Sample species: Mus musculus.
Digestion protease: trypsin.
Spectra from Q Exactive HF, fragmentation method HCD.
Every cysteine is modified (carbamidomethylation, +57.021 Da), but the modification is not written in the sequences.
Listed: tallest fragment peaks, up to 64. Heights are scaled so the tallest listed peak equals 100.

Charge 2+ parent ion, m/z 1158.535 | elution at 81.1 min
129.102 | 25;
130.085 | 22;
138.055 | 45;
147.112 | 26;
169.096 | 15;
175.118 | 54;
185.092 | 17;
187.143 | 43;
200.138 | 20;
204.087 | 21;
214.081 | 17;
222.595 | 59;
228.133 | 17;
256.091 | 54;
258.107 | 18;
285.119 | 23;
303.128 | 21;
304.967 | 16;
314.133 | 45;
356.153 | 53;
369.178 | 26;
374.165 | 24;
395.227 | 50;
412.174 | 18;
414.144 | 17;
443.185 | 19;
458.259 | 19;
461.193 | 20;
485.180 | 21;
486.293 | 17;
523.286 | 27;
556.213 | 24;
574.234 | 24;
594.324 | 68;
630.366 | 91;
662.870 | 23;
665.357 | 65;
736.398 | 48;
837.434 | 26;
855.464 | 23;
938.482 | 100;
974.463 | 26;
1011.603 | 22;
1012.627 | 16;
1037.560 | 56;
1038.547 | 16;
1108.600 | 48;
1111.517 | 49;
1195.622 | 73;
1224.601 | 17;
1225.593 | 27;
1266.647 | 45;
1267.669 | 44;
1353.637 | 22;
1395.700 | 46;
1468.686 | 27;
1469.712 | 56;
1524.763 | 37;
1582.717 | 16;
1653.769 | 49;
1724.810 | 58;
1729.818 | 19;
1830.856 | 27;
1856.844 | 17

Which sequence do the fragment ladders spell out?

The neutral mass of the precursor (m/z 1158.535, 2+) is 2315.055 Da.

The y-ion series, read from the C-terminus, with a start of 19.018 (water plus a proton):
y1 147.112: +128.094 = K
y3 395.227: +248.115 = possibly F + T
y4 523.286: +128.059 = Q
y5 594.324: +71.038 = A
y6 665.357: +71.033 = A
y7 736.398: +71.041 = A
y8 837.434: +101.036 = T
y9 938.482: +101.048 = T
y10 1037.560: +99.078 = V
y11 1108.600: +71.040 = A
y12 1195.622: +87.022 = S
y13 1266.647: +71.025 = A
y14 1395.700: +129.053 = E
y16 1653.769: +258.069 = tentatively E + E
y17 1724.810: +71.041 = A
From the last y ion up to MH+: 591.25 = residues not identified by this step

Here is the b series, read from the N-terminus and starting from a proton (1.007):
b(n) 303.128: +302.121 = residues not identified by this step
b(n) 374.165: +71.037 = A
b(n) 461.193: +87.028 = S

b 461.193 plus y 1724.810 differs from the neutral mass plus two protons by 131.07 = M

That gives [302.121]ASMA[258.069]EASAVTTAAAQ[248.115]K; these steps do not settle the rest.

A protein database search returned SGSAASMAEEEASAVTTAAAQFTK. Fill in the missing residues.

Gap 302.121 -> SGSA (302.123)
Gap 258.069 -> EE (258.085)
Gap 248.115 -> FT (248.116)
Calculated mass 2315.059 Da; observed 2315.055 Da.

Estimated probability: 99%
Marked peaks:
y1: 147.112
y3: 395.227
y4: 523.286
y5: 594.324
y6: 665.357
y7: 736.398
y8: 837.434
y9: 938.482
y10: 1037.560
y11: 1108.600
y12: 1195.622
y13: 1266.647
y14: 1395.700
y15: 1524.763
y16: 1653.769
y17: 1724.810
b4: 303.128
b5: 374.165
b6: 461.193
y1-H2O: 129.102
y1-NH3: 130.085
b3-H2O: 214.081
b4-H2O: 285.119
b5-H2O: 356.153
b6-H2O: 443.185
b7-H2O: 574.234